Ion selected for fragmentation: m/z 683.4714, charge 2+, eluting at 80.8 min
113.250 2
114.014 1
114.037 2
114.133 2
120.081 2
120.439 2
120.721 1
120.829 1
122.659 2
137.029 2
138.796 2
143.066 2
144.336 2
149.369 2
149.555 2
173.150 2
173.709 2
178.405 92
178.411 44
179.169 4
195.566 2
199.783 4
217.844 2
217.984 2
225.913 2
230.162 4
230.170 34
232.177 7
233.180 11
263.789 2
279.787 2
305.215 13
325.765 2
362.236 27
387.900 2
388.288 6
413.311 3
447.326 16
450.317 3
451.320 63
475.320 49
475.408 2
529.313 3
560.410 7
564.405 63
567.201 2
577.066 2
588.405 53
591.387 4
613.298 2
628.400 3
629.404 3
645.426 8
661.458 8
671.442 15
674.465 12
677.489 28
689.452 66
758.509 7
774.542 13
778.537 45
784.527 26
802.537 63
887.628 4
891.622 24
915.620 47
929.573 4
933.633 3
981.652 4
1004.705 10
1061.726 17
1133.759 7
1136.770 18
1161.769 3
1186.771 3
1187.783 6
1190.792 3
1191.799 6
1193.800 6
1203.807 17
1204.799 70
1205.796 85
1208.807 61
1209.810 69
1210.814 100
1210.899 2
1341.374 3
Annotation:
305.215: whole tag
362.236: b1
447.326: a2
451.320: y1
475.320: b2
560.410: a3
564.405: y2
588.405: b3
661.458: a4
671.442: b4-H2O
674.465: p-H2O 2+
677.489: y3
689.452: b4
774.542: a5
778.537: y4
784.527: b5-H2O
802.537: b5
887.628: a6
891.622: y5
915.620: b6
1004.705: y6
Proposed peptides:
- [TMTpro]-GLLTLLK[TMTpro] (65%)
- [TMTpro]-GLLTILK[TMTpro] (15%)
- [TMTpro]-GLITLIK[TMTpro] (15%)
Precursor neutral mass: 1364.928 Da

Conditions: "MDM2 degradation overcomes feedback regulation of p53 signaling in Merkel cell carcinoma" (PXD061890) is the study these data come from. Sampled organism(s): Homo sapiens. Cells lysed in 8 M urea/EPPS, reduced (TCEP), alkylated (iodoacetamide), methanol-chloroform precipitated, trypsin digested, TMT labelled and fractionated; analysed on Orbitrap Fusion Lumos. The sample was digested using trypsin. Acquisition details: instrument Orbitrap Fusion Lumos, fragmentation HCD.